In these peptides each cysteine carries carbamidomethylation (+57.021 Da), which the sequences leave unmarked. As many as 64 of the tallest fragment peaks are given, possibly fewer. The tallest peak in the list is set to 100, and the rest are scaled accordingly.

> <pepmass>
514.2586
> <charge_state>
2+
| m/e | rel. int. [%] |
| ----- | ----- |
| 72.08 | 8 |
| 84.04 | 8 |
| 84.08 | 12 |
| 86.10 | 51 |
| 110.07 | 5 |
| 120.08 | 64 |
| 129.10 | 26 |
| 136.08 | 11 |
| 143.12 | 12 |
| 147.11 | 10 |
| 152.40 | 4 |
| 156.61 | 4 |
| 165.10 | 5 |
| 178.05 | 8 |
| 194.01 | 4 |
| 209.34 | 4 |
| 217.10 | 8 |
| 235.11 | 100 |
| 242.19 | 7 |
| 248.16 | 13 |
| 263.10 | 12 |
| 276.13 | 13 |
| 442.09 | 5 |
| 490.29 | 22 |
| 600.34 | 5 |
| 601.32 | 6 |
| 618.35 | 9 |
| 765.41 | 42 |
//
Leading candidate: DFFQLETK [confident, 99%]
Chemical formula: C48H70N10O15 | Matched intensity: 82% | Bonds covered: 5 of 7 | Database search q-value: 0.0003 | Protein: DNA-directed RNA polymerase subunit beta (rpoB, A5FIJ3) | Protein positions: 33-40 | Observed mass: 1026.503 Da | Order taken from the database: D1-F2, L5-E6
Explained peaks: [(84.04, "imm E-H2O"), (84.08, "imm K-NH3"), (86.10, "imm L/I"), (120.08, "imm F"), (129.10, "y1-H2O"), (147.11, "y1"), (235.11, "a2"), (248.16, "y2"), (263.10, "b2"), (276.13, "int(FQ)"), (490.29, "y4"), (600.34, "y5-H2O"), (601.32, "y5-NH3"), (618.35, "y5"), (765.41, "y6")]

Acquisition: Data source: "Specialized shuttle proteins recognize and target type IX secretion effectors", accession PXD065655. Taxon: Flavobacterium johnsoniae. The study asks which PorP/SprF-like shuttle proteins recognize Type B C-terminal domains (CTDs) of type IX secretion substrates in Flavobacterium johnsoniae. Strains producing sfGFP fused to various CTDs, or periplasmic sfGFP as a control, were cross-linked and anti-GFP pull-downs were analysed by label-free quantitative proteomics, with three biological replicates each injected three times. Sample details: strain: CJ1827 (streptomycin-resistant derivative of ATCC 17061); material: cell lysate; medium: Casitone Yeast Extract (CYE); extract: anti-GFP co-immunoprecipitation after DSSO cross-linking. Protein cleavage by trypsin. Recorded on Q Exactive Plus. Fragments with a clear isotope pattern were recalculated as singly charged ions.